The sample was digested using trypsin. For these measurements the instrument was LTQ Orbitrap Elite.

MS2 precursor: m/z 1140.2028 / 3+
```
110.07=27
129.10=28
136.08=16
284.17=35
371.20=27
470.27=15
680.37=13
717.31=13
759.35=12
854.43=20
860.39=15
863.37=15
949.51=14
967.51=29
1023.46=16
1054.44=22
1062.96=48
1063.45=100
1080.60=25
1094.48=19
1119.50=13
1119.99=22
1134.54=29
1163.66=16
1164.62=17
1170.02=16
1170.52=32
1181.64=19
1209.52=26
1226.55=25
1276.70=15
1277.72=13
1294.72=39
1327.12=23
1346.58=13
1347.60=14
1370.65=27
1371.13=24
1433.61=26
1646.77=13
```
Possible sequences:
#1 KSTYSLSSILTLPSSEYQSHDAYTC[+57.0215]EVSHK - secure, 99%
Modified residues: carbamidomethylation on C25; Chemical formula: C148H228N38O53S; Calculated monoisotopic mass: 3417.6035 Da; Precursor error: -4.9 ppm; Matched intensity: 75%; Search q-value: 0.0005
Labelled peaks:
ion	m/z
imm. H	110.07
y1-H2O	129.10
imm. Y	136.08
y2	284.17
y3	371.20
y4	470.27
b6	680.37
y12++	717.31
y6	759.35
b8	854.43
y7	860.39
b9-H2O	949.51
b9	967.51
y8	1023.46
y18-NH3++	1054.44
y18++	1062.96
b10	1080.60
y9	1094.48
y19++	1119.50
y19++ isotope	1119.99
precursor-NH3+++	1134.54
b11-NH3	1164.62
y20++	1170.02
y20++ isotope	1170.52
b11	1181.64
y10	1209.52
y21++	1226.55
b12-H2O	1276.70
b12-NH3	1277.72
b12	1294.72
y11	1346.58
y12	1433.61